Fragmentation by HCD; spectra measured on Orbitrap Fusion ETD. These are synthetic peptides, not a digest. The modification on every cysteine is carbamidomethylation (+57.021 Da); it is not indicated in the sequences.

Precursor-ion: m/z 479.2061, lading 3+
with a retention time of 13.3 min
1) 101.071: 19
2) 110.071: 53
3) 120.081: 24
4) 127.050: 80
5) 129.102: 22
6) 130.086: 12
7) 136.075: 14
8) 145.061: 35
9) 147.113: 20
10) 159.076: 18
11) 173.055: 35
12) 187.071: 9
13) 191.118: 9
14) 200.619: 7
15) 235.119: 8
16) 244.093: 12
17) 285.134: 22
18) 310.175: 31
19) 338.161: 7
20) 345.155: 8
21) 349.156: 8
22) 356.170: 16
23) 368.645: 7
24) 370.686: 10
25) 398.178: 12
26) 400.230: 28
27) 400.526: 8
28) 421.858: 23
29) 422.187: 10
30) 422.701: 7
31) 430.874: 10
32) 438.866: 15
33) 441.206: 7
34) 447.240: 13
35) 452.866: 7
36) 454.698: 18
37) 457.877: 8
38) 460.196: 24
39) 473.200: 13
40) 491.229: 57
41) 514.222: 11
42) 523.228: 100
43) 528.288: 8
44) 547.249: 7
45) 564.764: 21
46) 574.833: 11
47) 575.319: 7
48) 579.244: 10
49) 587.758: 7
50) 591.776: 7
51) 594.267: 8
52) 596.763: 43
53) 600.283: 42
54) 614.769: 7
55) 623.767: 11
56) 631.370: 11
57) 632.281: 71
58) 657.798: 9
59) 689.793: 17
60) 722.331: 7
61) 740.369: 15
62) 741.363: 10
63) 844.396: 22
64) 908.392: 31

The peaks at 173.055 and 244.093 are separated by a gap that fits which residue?
It works out to 71.038, which fits alanine (A) (residue mass 71.037).

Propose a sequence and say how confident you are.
{"GDAFHGEQM[+15.9949]HYK": "99%"}

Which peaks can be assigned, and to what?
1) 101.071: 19 imm(Q)
2) 110.071: 53 imm(H)
3) 120.081: 24 imm(F)
4) 127.050: 80 ?
5) 129.102: 22 y1-H2O
6) 130.086: 12 y1-NH3
7) 136.075: 14 imm(Y)
8) 145.061: 35 a2
9) 147.113: 20 y1
10) 159.076: 18 DA-CO internal
11) 173.055: 35 b2
12) 187.071: 9 DA internal
13) 191.118: 9 ?
14) 200.619: 7 ?
15) 235.119: 8 ?
16) 244.093: 12 b3
17) 285.134: 22 FH internal
18) 310.175: 31 y2
19) 338.161: 7 ?
20) 345.155: 8 ?
21) 349.156: 8 ?
22) 356.170: 16 AFH internal
23) 368.645: 7 ?
24) 370.686: 10 ?
25) 398.178: 12 y9 3+
26) 400.230: 28 ?
27) 400.526: 8 ?
28) 421.858: 23 y10 3+
29) 422.187: 10 y10 3+ isotope
30) 422.701: 7 y7-CH4SO 2+
31) 430.874: 10 ?
32) 438.866: 15 ?
33) 441.206: 7 ?
34) 447.240: 13 y3
35) 452.866: 7 ?
36) 454.698: 18 y7 2+
37) 457.877: 8 precursor-CH4SO 3+
38) 460.196: 24 y11 3+
39) 473.200: 13 precursor-H2O 3+
40) 491.229: 57 y8-CH4SO 2+
41) 514.222: 11 y8-H2O 2+
42) 523.228: 100 y8 2+
43) 528.288: 8 ?
44) 547.249: 7 ?
45) 564.764: 21 y9-CH4SO 2+
46) 574.833: 11 ?
47) 575.319: 7 ?
48) 579.244: 10 ?
49) 587.758: 7 y9-H2O 2+
50) 591.776: 7 ?
51) 594.267: 8 y4
52) 596.763: 43 y9 2+
53) 600.283: 42 y10-CH4SO 2+
54) 614.769: 7 ?
55) 623.767: 11 y10-NH3 2+
56) 631.370: 11 ?
57) 632.281: 71 y10 2+
58) 657.798: 9 y11-CH4SO 2+
59) 689.793: 17 y11 2+
60) 722.331: 7 y5
61) 740.369: 15 ?
62) 741.363: 10 ?
63) 844.396: 22 y7-CH4SO
64) 908.392: 31 y7